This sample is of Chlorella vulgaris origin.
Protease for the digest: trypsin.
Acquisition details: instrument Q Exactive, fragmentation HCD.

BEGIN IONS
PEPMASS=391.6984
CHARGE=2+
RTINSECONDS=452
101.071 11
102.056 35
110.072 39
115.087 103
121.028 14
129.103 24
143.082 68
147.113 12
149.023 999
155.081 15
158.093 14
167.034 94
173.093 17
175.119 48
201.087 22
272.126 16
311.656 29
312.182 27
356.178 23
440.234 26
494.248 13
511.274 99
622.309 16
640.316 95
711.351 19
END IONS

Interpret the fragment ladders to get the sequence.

Charge 2+ and m/z 391.6984 put the neutral mass of the precursor at 781.382 Da.

y fragments, read from the C-terminus, starting with one water and one proton (19.018):
y1 175.119: +156.101 = R
y2 312.182: +137.063 = H
y3 440.234: +128.052 = Q
y4 511.274: +71.040 = A
y5 640.316: +129.042 = E
y6 711.351: +71.035 = A
What is left from the last y ion to MH+: 71.04 = A

The b ladder begins at 1.007 (a proton) and is read from the N-terminus:
b2 143.082: +142.075 = a gap consistent with A + A
b3 272.126: +129.044 = E

With a calculated mass of 781.383 Da, AAEAQHR is the matched peptide.

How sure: 0.99
Explained peaks: Imm-Q = 101.071 | Imm-E = 102.056 | Imm-H = 110.072 | a2 = 115.087 | b2 = 143.082 | y1-NH3 = 158.093 | y1 = 175.119 | b3 = 272.126 | y5-H2O^2 = 311.656 | y2 = 312.182 | y6^2 = 356.178 | y3 = 440.234 | y4-NH3 = 494.248 | y4 = 511.274 | y5-H2O = 622.309 | y5 = 640.316 | y6 = 711.351